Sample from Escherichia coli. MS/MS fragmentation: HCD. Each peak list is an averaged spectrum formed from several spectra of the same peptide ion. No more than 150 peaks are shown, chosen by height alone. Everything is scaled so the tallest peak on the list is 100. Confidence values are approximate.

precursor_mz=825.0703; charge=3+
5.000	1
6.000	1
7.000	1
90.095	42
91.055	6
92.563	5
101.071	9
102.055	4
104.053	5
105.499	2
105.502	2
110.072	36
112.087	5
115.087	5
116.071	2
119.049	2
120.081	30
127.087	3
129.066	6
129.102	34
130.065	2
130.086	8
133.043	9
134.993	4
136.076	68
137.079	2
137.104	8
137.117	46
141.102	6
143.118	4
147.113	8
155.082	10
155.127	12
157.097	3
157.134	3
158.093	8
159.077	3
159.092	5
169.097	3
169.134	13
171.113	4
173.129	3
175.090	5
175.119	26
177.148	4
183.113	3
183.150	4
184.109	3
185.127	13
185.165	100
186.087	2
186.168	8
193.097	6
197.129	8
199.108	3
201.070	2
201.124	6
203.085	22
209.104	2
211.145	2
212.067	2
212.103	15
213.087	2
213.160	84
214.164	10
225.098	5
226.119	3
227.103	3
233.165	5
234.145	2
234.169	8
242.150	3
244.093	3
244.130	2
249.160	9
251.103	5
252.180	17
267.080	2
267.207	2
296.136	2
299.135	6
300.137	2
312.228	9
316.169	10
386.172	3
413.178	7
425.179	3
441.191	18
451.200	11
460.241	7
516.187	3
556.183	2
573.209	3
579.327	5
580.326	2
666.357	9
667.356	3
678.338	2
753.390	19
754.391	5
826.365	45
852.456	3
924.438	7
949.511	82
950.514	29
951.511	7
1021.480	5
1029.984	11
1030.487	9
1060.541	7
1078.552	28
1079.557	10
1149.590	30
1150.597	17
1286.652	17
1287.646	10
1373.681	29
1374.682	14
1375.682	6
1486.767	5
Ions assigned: 175.119 = y(1)+ +R | 579.327 = y(5)+ | 666.357 = y(6)+ +S | 753.390 = y(7)+ +S | 852.456 = y(8)+ +V | 949.511 = y(9)+ +P | 1078.552 = y(10)+ +E | 1149.590 = y(11)+ +A | 1286.652 = y(12)+ +H | 1373.681 = y(13)+ +S | 1486.767 = y(14)+ +I | 924.438 = y(17)++ +SNC[+57.0215] | 1029.984 = y(19)++ +PN | 213.160 = b(2)+ +VL | 312.228 = b(3)+ +V | 158.093 = y(1)-NH3+ | 1060.541 = y(10)-H2O+ | 678.338 = y(13)-H2O++ | 1021.480 = y(19)-NH3++ | 185.165 = a(2)+ | 143.118 = internal AV-CO | 169.134 = internal PV-CO | 171.113 = internal AV | 173.129 = internal IS-CO | 175.090 = internal VC-CO | 183.113 = internal IS-H2O | 184.109 = internal PN-CO | 197.129 = internal PV | 199.108 = internal EP-CO | 201.070 = internal CP | 201.124 = internal IS | 203.085 = internal VC | 209.104 = internal HA | 212.103 = internal PN | 225.098 = internal SH | 227.103 = internal EP | 296.136 = internal SHA | 299.135 = internal PNS | 300.137 = internal VCP | 316.169 = internal LVC | 413.178 = internal PNSN | 425.179 = internal SHAE | 573.209 = internal PNSNC[+57.0215] | 102.055 = imm(E) | 110.072 = imm(H) | 112.087 = imm(R-NH3) | 120.081 = imm(F) | 133.043 = imm(C(cam)) | 186.168 = a(2)+ isotope | 214.164 = b(2)+ isotope | 580.326 = y(5)+ isotope | 667.356 = y(6)+ isotope | 754.391 = y(7)+ isotope | 950.514 = y(9)+ isotope | 951.511 = y(9)+ 2nd isotope | 1030.487 = y(19)++ isotope | 1079.557 = y(10)+ isotope | 1150.597 = y(11)+ isotope | 1287.646 = y(12)+ isotope | 1374.682 = y(13)+ isotope | 1375.682 = y(13)+ 2nd isotope
First choice: VLVCPNSNC[+57.0215]ISHAEPVSSSFAVR (prob. 99%)
Theoretical neutral mass: 2472.1890 Da | Backbone bonds with an ion: 15 of 22 | From protein: Aspartate carbamoyltransferase regulatory chain (pyrI, P0A7F3) | Protein positions: 106-128 | Organism: Escherichia coli